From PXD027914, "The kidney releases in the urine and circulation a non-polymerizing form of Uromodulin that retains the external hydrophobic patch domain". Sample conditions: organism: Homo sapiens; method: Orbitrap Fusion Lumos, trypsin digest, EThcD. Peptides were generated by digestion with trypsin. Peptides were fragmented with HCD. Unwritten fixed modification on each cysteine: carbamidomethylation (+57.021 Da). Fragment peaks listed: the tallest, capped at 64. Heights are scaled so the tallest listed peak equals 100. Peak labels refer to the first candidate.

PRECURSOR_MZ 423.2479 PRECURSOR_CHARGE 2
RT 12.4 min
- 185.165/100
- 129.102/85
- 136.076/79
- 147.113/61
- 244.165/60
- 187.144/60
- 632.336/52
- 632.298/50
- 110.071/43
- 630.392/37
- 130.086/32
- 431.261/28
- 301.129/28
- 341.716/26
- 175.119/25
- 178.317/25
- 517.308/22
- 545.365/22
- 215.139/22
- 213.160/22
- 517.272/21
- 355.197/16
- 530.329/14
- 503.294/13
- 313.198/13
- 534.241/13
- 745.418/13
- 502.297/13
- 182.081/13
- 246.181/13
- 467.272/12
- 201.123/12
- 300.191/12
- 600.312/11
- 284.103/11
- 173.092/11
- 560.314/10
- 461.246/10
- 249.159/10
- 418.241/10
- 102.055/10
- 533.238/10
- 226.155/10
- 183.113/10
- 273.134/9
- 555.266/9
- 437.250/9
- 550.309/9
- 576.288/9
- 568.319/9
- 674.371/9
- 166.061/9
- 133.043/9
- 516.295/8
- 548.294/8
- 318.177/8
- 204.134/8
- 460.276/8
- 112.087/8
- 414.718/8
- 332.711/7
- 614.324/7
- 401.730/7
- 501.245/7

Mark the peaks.
110.071 imm H; 129.102 y1-18; 130.086 y1-17; 136.076 imm Y; 147.113 y1; 246.181 y2; 273.134 a2; 300.191 int. SLV; 301.129 b2; 332.711 y6-18^2; 341.716 y6^2; 437.250 int. HSLV; 501.245 b4; 545.365 y5; 600.312 b5

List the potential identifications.
- YHSLVVK: 95%
Apparently also in the isolation window: GVRPGTYCEPK, charge 3, m/z 421.88; its peaks: 244.165 y2; 313.198 b3; 467.272 b5; 533.238 y4; 568.319 b6